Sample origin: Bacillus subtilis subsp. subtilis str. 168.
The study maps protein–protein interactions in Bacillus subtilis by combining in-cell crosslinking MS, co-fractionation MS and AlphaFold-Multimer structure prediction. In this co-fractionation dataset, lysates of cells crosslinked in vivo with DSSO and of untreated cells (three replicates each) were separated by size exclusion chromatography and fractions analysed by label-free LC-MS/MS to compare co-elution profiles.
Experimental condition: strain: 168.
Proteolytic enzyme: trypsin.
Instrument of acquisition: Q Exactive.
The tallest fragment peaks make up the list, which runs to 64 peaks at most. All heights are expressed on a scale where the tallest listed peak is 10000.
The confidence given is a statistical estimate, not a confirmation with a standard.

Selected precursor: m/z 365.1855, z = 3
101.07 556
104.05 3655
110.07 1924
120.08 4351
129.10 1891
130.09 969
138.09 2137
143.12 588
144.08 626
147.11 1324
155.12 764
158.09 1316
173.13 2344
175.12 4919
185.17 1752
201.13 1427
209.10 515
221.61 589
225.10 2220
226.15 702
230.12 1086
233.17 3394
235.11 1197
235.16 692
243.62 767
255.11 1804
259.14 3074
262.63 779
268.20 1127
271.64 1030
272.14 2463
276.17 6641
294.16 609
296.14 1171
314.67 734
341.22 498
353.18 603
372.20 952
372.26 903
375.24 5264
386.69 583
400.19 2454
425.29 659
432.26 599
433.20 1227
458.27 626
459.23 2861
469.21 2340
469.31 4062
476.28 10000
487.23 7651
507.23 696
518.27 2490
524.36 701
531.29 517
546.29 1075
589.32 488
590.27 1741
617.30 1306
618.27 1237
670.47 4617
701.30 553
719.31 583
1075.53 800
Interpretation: DRQSMTVTR 99%
Modifications: none
Monoisotopic mass: 1092.5346 Da
Precursor mass error: +0.1 ppm
Explained intensity: 55%
Bond coverage: 7 of 8
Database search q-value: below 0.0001
Protein: Uncharacterized RNA pseudouridine synthase YlyB (ylyB, Q45480)
Location: 195-203
Stretches of unproven order: D1-R2
Annotation: 101.07 imm Q, 104.05 imm M, 158.09 y1-NH3, 173.13 internal TV-CO, 175.12 y1, 201.13 internal TV, 235.11 b4-H2O++, 255.11 b2-NH3, 259.14 y2-NH3, 272.14 b2, 276.17 y2, 375.24 y3, 400.19 b3, 458.27 y4-H2O, 459.23 a4, 469.21 b4-H2O, 476.28 y4, 487.23 b4, 589.32 y5-H2O, 590.27 a5, 618.27 b5, 701.30 b6-H2O, 719.31 b6